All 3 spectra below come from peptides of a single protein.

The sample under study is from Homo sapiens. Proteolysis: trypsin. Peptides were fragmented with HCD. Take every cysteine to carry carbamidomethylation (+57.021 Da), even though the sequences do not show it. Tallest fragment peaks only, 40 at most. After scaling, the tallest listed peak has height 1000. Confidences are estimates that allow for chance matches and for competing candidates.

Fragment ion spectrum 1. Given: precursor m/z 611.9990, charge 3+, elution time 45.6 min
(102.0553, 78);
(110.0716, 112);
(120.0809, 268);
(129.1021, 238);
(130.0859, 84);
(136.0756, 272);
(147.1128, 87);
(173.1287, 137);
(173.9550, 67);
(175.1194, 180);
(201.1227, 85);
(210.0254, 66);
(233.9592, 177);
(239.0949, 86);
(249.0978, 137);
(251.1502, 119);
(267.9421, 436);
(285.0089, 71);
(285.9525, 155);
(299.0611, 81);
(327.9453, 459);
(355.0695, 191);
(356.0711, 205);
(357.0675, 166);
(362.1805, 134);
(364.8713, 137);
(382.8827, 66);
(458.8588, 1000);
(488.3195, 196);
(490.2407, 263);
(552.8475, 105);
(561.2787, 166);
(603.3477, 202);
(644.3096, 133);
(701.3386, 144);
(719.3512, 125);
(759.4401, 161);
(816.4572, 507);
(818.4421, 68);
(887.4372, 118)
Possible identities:
* [Gln->pyro-Glu]-QHLQATGVSLGGVDLTVR [99%]
Peak identities: imm H = 110.0716 | y1 = 175.1194 | b2 = 249.0978 | b3 = 362.1805 | y4 = 488.3195 | b4 = 490.2407 | b5 = 561.2787 | y5 = 603.3477 | b6-H2O = 644.3096 | b7-H2O = 701.3386 | b7 = 719.3512 | y7 = 759.4401 | y8 = 816.4572 | b9-H2O = 887.4372

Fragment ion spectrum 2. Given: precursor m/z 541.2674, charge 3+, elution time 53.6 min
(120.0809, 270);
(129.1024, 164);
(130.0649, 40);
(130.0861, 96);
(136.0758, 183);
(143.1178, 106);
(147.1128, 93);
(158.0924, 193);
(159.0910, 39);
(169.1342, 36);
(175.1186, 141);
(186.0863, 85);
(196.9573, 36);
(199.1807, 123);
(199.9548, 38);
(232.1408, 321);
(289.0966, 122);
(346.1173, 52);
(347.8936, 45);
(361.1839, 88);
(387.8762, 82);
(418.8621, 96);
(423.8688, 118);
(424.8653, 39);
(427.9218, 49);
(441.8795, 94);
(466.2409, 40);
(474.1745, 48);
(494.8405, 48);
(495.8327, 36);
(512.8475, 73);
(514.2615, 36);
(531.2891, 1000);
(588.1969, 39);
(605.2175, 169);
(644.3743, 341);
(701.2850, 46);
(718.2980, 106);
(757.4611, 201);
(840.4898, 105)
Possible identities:
* NACQMLM[Oxidation]ILGLEGR [99%]
Peak identities: a2 = 158.0924 | y1 = 175.1186 | b2 = 186.0863 | y2 = 232.1408 | int. CQ = 289.0966 | b3 = 346.1173 | y3 = 361.1839 | b4 = 474.1745 | y5-NH3 = 514.2615 | y5 = 531.2891 | b5-NH3 = 588.1969 | b5 = 605.2175 | y6 = 644.3743 | b6-NH3 = 701.2850 | b6 = 718.2980 | y7 = 757.4611 | y8-CH4SO = 840.4898

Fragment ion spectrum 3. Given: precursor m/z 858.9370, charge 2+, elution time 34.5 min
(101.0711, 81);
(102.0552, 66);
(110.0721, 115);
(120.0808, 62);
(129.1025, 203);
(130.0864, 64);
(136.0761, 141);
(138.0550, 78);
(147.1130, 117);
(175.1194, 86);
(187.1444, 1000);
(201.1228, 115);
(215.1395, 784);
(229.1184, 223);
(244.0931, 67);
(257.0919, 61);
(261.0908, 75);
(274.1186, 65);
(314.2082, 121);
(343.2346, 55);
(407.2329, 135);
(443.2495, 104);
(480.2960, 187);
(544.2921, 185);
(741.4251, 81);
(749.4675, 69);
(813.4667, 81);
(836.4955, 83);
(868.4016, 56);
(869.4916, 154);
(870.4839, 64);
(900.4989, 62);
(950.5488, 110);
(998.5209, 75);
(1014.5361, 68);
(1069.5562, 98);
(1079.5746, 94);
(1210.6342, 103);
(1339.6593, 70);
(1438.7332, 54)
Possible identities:
* TIVEMENSGLVHM[Oxidation]LK [99%]
Peak identities: imm E = 102.0552 | imm H = 110.0721 | y1-H2O = 129.1025 | y1-NH3 = 130.0864 | y1 = 147.1130 | a2 = 187.1444 | int. VE-CO = 201.1228 | b2 = 215.1395 | int. VE = 229.1184 | int. EN = 244.0931 | int. EM = 261.0908 | b3 = 314.2082 | y3-CH4SO = 343.2346 | y3 = 407.2329 | b4 = 443.2495 | y4-CH4SO = 480.2960 | y4 = 544.2921 | y7-CH4SO = 749.4675 | y7 = 813.4667 | y8-CH4SO = 836.4955 | y8 = 900.4989 | y9-CH4SO = 950.5488 | y9 = 1014.5361 | y11-CH4SO = 1210.6342 | y13-CH4SO = 1438.7332

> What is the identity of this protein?
Cullin-3 (CUL3, Q13618).

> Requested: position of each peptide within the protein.
NACQMLMILGLEGR (185-198), TIVEMENSGLVHMLK (275-289), QHLQATGVSLGGVDLTVR (489-506).

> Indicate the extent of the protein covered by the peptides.
Coverage 6% (47/768 residues).